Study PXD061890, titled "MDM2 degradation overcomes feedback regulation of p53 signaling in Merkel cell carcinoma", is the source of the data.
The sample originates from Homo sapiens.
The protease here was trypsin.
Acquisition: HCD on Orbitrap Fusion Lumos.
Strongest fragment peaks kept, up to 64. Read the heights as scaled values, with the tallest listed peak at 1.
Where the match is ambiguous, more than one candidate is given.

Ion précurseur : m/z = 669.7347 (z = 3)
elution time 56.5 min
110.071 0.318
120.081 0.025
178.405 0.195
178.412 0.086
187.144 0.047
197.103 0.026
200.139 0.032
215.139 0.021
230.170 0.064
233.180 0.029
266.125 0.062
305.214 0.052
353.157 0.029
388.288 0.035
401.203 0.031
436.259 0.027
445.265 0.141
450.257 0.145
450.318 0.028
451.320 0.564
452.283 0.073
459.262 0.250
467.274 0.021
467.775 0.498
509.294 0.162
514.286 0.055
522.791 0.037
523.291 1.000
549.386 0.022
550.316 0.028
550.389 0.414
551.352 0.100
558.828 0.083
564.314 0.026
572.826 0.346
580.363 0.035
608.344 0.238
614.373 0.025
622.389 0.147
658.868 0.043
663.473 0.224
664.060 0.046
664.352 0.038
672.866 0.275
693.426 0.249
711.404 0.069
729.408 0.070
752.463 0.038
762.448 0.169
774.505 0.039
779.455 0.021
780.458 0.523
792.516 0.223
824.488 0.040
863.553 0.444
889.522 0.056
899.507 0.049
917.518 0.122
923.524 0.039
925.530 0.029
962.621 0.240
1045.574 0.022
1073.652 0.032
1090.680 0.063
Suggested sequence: [TMTpro]-FVAASHQVAELVK[TMTpro] (prob. 0.99)
Monoisotopic mass: 2006.1810 Da | Precursor error: +0.6 ppm | Protein match: Putative ATP-dependent RNA helicase DHX57 (DHX57, Q6P158) | Organism: Homo sapiens | Observed mass: 2006.182 Da | Order not fixed by the main ion series: none
Interpreted peaks: b7++ at 523.29, y1 at 451.32, b5 at 780.46, y5 at 863.55, y2 at 550.39, b8++ at 572.83, H immonium at 110.07, b10++ at 672.87, b6++ at 459.26, b4 at 693.43, y6 at 962.62, b9++ at 608.34, y3 at 663.47, y4 at 792.52, b5-H2O at 762.45, b3 at 622.39, b6-H2O++ at 450.26, b6 at 917.52, b2 at 551.35, b1 at 452.28, b11++ at 729.41, y7 at 1090.68, int(HQ) at 266.13, a6 at 889.52, b7-H2O++ at 514.29, tag ion at 305.21, b6-H2O at 899.51, precursor-NH3+++ at 664.06, y4-H2O at 774.51, b10-NH3++ at 664.35, a5 at 752.46, y7-NH3 at 1073.65, int(SHQ) at 353.16, b8-NH3++ at 564.31, F immonium at 120.08, y8++ at 614.37, b7 at 1045.57